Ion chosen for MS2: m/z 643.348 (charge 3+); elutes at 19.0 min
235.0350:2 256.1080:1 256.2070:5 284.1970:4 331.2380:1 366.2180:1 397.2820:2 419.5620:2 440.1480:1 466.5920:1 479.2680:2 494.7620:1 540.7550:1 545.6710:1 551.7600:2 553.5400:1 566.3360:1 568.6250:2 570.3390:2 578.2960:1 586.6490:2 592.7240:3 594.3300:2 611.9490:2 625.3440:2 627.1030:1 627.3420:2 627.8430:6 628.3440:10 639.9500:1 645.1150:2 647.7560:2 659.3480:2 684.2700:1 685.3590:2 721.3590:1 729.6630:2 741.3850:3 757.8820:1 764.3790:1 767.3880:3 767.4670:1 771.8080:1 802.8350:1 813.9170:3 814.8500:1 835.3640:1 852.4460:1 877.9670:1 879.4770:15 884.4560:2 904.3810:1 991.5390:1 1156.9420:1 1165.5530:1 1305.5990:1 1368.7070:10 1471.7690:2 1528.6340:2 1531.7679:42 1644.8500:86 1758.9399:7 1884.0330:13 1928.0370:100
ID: [Carbamidomethyl]-LLIYDNNKRPSGIPDR, 0.35 / anything else, 0.65
Matched peaks: a2 at 256.21, b2 at 284.20, b3 at 397.28, y15 3+ at 586.65, b9 2+ at 594.33, y11 2+ at 627.34, y7 at 741.39, y13-NH3 2+ at 757.88, y14-H2O 2+ at 813.92, y15 2+ at 879.48, y12 at 1368.71, y13 at 1531.77, y14 at 1644.85, precursor at 1928.04

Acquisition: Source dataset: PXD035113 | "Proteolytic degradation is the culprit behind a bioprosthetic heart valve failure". Sample origin: Homo sapiens. The protease used was trypsin. The peptides were measured on maXis.